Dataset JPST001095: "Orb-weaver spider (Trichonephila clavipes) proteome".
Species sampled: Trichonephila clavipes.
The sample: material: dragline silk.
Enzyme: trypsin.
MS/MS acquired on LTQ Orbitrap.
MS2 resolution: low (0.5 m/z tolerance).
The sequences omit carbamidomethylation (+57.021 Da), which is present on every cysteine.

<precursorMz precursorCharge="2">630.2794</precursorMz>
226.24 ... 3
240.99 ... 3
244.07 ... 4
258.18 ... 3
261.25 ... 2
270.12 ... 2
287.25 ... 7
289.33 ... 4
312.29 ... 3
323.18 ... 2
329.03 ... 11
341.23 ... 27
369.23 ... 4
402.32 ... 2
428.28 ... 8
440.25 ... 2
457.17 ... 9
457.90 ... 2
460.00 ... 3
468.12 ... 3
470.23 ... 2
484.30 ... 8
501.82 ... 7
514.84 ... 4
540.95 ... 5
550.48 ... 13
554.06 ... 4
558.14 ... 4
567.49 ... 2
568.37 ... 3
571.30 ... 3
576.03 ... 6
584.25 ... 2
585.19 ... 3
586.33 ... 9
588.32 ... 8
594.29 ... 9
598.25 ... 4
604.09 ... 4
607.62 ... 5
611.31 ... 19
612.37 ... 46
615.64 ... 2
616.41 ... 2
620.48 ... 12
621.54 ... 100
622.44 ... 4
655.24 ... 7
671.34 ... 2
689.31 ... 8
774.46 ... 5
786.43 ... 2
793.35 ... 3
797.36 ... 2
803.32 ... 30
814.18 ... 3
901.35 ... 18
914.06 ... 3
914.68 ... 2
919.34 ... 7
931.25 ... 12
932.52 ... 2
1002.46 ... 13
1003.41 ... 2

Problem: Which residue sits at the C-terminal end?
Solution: K, lysine.

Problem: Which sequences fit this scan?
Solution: {"CPAQNTCSPPK": "almost certain"}

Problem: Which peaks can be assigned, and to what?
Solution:
p-H2O^2+ 621.54
y7 803.32
y3 341.23
b8-H2O 901.35
y9 1002.46
y10^2+ 550.48
b3 329.03
b4 457.17
y4 428.28
y6 689.31
y5 588.32
b8 919.34
b6-NH3 655.24
y2 244.07
b2 258.18
y2-H2O 226.24
y3-H2O 323.18
b4-NH3 440.25
y6-H2O 671.34
y7-NH3 786.43
y9 iso1 1003.41

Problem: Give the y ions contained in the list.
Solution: y2, y3, y4, y5, y6, y7, y9 and y10.

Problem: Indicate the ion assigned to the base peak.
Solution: Peak at m/z 621.54, assigned p-H2O^2+: the whole peptide after loss of water.

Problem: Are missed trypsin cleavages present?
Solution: Count: 0.

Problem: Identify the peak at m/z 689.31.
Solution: The signal at m/z 689.31 corresponds to y6, namely the last 6 residues (TCSPPK), charge 1+.